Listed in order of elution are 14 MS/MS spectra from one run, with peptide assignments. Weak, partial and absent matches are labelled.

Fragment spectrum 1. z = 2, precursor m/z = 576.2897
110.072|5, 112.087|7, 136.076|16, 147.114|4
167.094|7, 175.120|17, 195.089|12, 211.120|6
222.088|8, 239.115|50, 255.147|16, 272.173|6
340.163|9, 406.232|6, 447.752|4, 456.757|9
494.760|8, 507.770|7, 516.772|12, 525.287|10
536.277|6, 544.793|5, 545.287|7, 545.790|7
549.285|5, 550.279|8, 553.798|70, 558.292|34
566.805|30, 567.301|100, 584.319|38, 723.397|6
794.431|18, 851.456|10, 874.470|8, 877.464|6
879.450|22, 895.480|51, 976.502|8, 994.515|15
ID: YNDEKNQLK
How sure: 90%
Next best: nothing close
What each peak is:
| m/z | ion |
|---|---|
| 136.076 | imm Y |
| 874.470 | y(7) |
| 494.760 | y(8)²⁺ |
| 147.114 | y(1) |

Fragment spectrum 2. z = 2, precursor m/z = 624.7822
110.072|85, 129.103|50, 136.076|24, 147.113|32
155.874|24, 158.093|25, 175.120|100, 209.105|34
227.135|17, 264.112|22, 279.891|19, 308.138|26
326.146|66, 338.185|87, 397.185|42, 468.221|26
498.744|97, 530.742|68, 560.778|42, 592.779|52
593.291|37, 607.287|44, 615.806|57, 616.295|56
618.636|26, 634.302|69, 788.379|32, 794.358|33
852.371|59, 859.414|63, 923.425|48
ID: TSHAAM(+15.99)PGM(+15.99)WK
How sure: 99%
Next best: nothing close
What each peak is:
| m/z | ion |
|---|---|
| 498.744 | y(9)-CH4SO²⁺ |
| 110.072 | imm H |
| 634.302 | y(5) |
| 530.742 | y(9)²⁺ |
| 326.146 | b(3) |
| 859.414 | y(8)-CH4SO |
| 852.371 | y(7) |
| 592.779 | precursor-CH4SO²⁺ |
| 129.103 | y(1)-H2O |
| 923.425 | y(8) |
| 397.185 | b(4) |
| 788.379 | y(7)-CH4SO |
| 147.113 | y(1) |
| 308.138 | b(3)-H2O |
| 468.221 | b(5) |

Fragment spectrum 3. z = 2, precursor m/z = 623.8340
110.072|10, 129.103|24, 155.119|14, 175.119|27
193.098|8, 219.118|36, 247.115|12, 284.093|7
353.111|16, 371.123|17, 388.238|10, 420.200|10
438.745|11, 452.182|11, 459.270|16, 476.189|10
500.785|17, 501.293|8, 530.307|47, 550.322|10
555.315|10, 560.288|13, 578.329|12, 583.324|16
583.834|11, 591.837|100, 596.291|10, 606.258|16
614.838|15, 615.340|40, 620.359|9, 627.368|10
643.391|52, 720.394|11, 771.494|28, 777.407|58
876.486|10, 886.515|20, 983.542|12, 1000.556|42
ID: M(+15.99)VNDKLAAVNR
How sure: 99%
Next best: nothing close
What each peak is:
| m/z | ion |
|---|---|
| 591.837 | precursor-CH4SO²⁺ |
| 643.391 | y(6) |
| 530.307 | y(5) |
| 1000.556 | y(9) |
| 219.118 | a(2) |
| 771.494 | y(7) |
| 175.119 | y(1) |
| 886.515 | y(8) |
| 500.785 | y(9)²⁺ |
| 459.270 | y(4) |
| 614.838 | precursor-H2O²⁺ |
| 983.542 | y(9)-NH3 |
| 247.115 | b(2) |
| 550.322 | y(10)²⁺ |
| 388.238 | y(3) |
| 476.189 | b(4) |

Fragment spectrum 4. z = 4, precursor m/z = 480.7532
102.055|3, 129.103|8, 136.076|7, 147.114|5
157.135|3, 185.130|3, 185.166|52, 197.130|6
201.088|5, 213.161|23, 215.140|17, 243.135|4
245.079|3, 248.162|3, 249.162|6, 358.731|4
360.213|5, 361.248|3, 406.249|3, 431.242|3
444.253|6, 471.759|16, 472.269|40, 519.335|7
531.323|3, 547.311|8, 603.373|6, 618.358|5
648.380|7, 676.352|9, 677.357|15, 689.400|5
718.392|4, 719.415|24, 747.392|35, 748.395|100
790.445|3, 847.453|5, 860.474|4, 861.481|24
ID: LYVKDDGQNPTASLKDR
How sure: 90%
Next best: nothing close
What each peak is:
| m/z | ion |
|---|---|
| 136.076 | imm Y |
| 249.162 | a(2) |
| 444.253 | y(8)²⁺ |
| 618.358 | y(5) |
| 689.400 | y(6) |
| 790.445 | y(7) |
| 531.323 | y(4) |
Apparently also in the isolation window: VLAEGELTK (2+), giving y(1) 147.114, b(2) 213.161, y(2) 248.162, y(3) 361.248, y(5) 547.311, y(6) 676.352, y(7) 747.392, y(8) 860.474

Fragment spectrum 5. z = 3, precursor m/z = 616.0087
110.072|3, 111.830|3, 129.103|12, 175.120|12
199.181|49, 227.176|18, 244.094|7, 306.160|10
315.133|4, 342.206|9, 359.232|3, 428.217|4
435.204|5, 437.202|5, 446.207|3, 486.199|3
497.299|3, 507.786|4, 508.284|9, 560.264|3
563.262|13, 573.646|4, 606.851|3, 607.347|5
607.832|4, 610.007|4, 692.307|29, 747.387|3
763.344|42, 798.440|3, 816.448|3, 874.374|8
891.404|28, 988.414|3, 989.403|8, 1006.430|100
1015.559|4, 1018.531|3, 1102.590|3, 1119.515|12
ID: SLREDALKLHADHRGK
How sure: 60%
Next best: nothing close
What each peak is:
| m/z | ion |
|---|---|
| 129.103 | y(1)-H2O |
| 610.007 | precursor-H2O³⁺ |
| 497.299 | y(4) |
| 110.072 | imm H |
Apparently also in the isolation window: LLDQAEQEMR (2+), giving y(1) 175.120, b(2) 227.176, y(2) 306.160, y(3) 435.204, y(4) 563.262, y(5) 692.307, y(6) 763.344, y(7) 891.404, y(8) 1006.430, y(9) 1119.515

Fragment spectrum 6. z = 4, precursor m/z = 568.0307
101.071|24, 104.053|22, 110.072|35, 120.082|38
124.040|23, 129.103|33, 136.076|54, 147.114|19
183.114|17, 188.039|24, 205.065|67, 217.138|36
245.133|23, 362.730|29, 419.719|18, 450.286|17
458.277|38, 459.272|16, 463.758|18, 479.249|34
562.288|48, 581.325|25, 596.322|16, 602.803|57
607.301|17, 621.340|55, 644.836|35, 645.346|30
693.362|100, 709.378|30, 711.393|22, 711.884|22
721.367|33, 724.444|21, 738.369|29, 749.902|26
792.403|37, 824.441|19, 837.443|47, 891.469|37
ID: VPNFKEDHSKDFAFQTSSGK
How sure: 60%
Next best: nothing close
What each peak is:
| m/z | ion |
|---|---|
| 120.082 | imm F |
| 110.072 | imm H |
| 479.249 | y(5) |
| 129.103 | y(1)-H2O |
| 101.071 | imm Q |
| 147.114 | y(1) |
| 607.301 | y(6) |

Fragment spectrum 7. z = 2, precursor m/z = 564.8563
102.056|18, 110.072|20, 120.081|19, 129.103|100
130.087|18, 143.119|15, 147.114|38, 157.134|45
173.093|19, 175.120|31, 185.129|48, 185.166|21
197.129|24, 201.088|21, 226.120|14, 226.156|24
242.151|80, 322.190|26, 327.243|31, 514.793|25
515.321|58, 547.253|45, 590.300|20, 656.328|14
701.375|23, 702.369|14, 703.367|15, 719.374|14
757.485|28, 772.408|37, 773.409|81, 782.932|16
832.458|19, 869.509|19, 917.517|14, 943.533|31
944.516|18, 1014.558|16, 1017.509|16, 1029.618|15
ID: VSGKDVLVALK
How sure: 90%
Next best: nothing close
What each peak is:
| m/z | ion |
|---|---|
| 129.103 | y(1)-H2O |
| 515.321 | y(10)²⁺ |
| 147.114 | y(1) |
| 757.485 | y(7) |
| 869.509 | b(9) |
| 130.087 | y(1)-NH3 |
| 226.120 | b(3)-H2O |

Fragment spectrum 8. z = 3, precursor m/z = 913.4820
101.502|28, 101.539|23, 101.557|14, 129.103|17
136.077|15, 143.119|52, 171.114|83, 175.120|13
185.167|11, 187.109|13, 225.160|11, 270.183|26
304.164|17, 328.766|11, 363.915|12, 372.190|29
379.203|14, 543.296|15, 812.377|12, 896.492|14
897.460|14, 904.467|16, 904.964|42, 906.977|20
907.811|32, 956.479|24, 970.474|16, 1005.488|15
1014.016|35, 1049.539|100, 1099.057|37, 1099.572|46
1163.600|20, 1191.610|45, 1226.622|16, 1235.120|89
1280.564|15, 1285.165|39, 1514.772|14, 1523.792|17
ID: AVVSGQVADVQAVTDKTVNQYSVTMK
How sure: 90%
Next best: nothing close
What each peak is:
| m/z | ion |
|---|---|
| 1049.539 | y(19)²⁺ |
| 1235.120 | y(23)²⁺ |
| 171.114 | b(2) |
| 143.119 | a(2) |
| 1191.610 | y(22)²⁺ |
| 1099.057 | y(20)²⁺ |
| 1014.016 | y(18)²⁺ |
| 907.811 | precursor-NH3³⁺ |
| 372.190 | int(VSGQ) |
| 270.183 | b(3) |
| 906.977 | y(16)²⁺ |
| 129.103 | y(1)-H2O |
| 1226.622 | y(23)-NH3²⁺ |
| 970.474 | y(8) |
| 136.077 | imm Y |
| 1005.488 | y(18)-NH3²⁺ |
| 1514.772 | y(13) |
| 379.203 | y(3) |
| 187.109 | int(VS) |

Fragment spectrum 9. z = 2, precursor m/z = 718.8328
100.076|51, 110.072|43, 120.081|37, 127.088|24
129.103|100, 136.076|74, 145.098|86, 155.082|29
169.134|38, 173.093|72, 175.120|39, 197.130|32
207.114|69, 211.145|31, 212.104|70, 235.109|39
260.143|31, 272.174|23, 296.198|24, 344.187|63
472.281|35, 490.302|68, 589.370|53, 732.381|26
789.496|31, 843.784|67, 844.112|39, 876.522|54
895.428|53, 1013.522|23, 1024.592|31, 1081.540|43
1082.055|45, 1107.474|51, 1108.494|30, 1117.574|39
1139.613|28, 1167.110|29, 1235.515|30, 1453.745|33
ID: SGPNWYEMKPLD
How sure: 90%
Next best: nothing close
What each peak is:
| m/z | ion |
|---|---|
| 136.076 | imm Y |
| 344.187 | y(3) |
| 895.428 | y(7) |
| 472.281 | y(4) |

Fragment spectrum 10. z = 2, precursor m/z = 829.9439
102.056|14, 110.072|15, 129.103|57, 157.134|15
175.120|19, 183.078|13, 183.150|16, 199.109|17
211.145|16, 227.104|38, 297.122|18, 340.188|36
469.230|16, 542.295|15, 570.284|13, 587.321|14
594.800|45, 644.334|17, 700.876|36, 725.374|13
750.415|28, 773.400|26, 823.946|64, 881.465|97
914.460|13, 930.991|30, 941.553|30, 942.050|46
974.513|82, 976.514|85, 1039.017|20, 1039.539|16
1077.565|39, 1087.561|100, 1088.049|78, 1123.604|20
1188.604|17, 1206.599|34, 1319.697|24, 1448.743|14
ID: LPELETPVELEYAR
How sure: 99%
Next best: nothing close
What each peak is:
| m/z | ion |
|---|---|
| 976.514 | y(8) |
| 594.800 | y(10)-H2O²⁺ |
| 1077.565 | y(9) |
| 340.188 | b(3) |
| 1206.599 | y(10) |
| 773.400 | y(13)²⁺ |
| 1319.697 | y(11) |
| 175.120 | y(1) |
| 1188.604 | y(10)-H2O |
| 211.145 | b(2) |
| 183.150 | a(2) |
| 469.230 | int(PELE) |
| 1448.743 | y(12) |
| 102.056 | imm E |
| 570.284 | int(PELET) |

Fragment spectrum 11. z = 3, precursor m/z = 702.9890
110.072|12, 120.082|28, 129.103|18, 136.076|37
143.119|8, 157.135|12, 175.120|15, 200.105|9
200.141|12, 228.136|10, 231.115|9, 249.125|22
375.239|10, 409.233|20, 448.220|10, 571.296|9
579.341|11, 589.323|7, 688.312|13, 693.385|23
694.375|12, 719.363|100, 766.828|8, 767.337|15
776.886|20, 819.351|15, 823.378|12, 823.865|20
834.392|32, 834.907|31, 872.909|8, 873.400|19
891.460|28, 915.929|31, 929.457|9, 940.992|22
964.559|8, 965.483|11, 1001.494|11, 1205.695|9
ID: EFYDDPAEFRAFEDLSR
How sure: 90%
Next best: nothing close
What each peak is:
| m/z | ion |
|---|---|
| 719.363 | y(12)²⁺ |
| 136.076 | imm Y |
| 834.392 | y(14)²⁺ |
| 915.929 | y(15)²⁺ |
| 120.082 | imm F |
| 249.125 | a(2) |
| 776.886 | y(13)²⁺ |
| 175.120 | y(1) |
| 375.239 | y(3) |

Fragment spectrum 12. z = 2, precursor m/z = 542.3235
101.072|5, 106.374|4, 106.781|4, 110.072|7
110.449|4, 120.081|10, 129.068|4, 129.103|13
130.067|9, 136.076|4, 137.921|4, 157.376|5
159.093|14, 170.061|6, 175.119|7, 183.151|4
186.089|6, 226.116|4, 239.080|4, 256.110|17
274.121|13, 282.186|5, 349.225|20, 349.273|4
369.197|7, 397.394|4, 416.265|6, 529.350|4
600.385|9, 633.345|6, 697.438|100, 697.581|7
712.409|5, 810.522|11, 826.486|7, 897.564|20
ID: WSLPALLQR
How sure: 99%
Next best: nothing close
What each peak is:
| m/z | ion |
|---|---|
| 697.438 | y(6) |
| 349.225 | y(6)²⁺ |
| 897.564 | y(8) |
| 256.110 | b(2)-H2O |
| 159.093 | imm W |
| 274.121 | b(2) |
| 810.522 | y(7) |
| 600.385 | y(5) |
| 369.197 | b(3)-H2O |
| 175.119 | y(1) |
| 416.265 | y(3) |
| 101.072 | imm Q |
| 282.186 | int(LPA) |
| 529.350 | y(4) |

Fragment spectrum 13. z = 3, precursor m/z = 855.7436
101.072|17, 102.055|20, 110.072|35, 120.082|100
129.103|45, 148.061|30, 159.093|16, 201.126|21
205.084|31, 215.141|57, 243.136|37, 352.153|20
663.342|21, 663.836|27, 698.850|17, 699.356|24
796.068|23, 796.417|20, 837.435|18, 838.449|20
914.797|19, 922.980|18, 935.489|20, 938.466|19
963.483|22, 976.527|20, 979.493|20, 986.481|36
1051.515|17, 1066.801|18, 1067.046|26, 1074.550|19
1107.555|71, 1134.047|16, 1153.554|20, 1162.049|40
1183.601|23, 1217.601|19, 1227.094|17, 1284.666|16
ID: IEGPDEEETDKRLQALFAGNFGE
How sure: 60%
Next best: nothing close
What each peak is:
| m/z | ion |
|---|---|
| 120.082 | imm F |
| 1107.555 | b(20)²⁺ |
| 215.141 | a(2) |
| 1162.049 | y(21)²⁺ |
| 243.136 | b(2) |
| 986.481 | b(17)²⁺ |
| 205.084 | y(2) |
| 148.061 | y(1) |
| 102.055 | imm E |
| 1153.554 | y(21)-NH3²⁺ |
| 352.153 | y(3) |
| 101.072 | imm Q |

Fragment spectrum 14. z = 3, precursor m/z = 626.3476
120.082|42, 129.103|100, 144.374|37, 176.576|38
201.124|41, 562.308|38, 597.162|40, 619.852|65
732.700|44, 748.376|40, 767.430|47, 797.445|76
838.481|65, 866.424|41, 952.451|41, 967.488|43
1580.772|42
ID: TLKEDPLIEAFGQLFR
How sure: 60%
Next best: nothing close
What each peak is:
| m/z | ion |
|---|---|
| 797.445 | b(7) |
| 767.430 | y(6) |
| 967.488 | y(8) |
| 120.082 | imm F |

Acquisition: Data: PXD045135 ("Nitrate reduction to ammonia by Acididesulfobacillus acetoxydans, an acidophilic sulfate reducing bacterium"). Sample: Acididesulfobacillus acetoxydans. Recorded for this sample: strain: DSM 29876; material: cells; medium: anoxic basal medium with glycerol and yeast extract; time: mid-exponential phase; treatment: nitrate as electron acceptor (20 mM nitrate). The protease here was trypsin. Instrument: Orbitrap Exploris 480; fragmentation: HCD.